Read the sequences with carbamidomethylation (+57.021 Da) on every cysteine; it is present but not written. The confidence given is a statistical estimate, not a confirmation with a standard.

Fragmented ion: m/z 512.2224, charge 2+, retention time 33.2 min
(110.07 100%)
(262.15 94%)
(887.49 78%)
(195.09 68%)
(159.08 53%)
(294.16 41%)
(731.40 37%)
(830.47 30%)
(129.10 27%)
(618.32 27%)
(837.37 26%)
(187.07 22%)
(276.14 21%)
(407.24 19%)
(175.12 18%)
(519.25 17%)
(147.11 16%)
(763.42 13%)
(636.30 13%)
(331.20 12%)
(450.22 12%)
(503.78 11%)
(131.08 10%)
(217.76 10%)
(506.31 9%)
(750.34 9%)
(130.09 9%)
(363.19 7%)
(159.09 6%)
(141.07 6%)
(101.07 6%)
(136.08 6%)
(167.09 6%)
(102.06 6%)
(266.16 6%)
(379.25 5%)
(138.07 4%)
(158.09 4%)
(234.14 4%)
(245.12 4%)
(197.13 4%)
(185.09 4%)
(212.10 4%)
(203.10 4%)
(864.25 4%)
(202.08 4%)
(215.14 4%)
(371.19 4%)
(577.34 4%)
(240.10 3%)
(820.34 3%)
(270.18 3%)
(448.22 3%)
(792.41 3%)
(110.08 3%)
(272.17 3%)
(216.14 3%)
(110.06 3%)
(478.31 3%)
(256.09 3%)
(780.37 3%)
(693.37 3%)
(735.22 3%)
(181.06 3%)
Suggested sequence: DASNWSTDK (confidence 0.99)
Calculated mass: 1022.4305 Da | Intensity explained: 22% | Order taken from the database: D1-A2, T7-D8
Ions assigned:
* 129.10 = y1-18
* 130.09 = y1-17
* 147.11 = y1
* 159.08 = a2
* 159.09 = W immonium
* 187.07 = b2
* 256.09 = b3-18
* 363.19 = y3
* 450.22 = y4
* 636.30 = y5
* 750.34 = y6
* 820.34 = y7-17
* 837.37 = y7
Likely co-fragmented peptide: HGVIVAADSR [z=2] - y1 175.12, b2 195.09, y2 262.15, b3 294.16, b4 407.24, y4 448.22, b5 506.31, y5 519.25, b6 577.34, y6 618.32, y7 731.40, y8 830.47, y9 887.49

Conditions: The specimen is from Homo sapiens. Conditions of this sample: material: brain tissue; clinical group: control. The peptides come from proteins digested with trypsin. Instrument and fragmentation method: Q Exactive HF, HCD.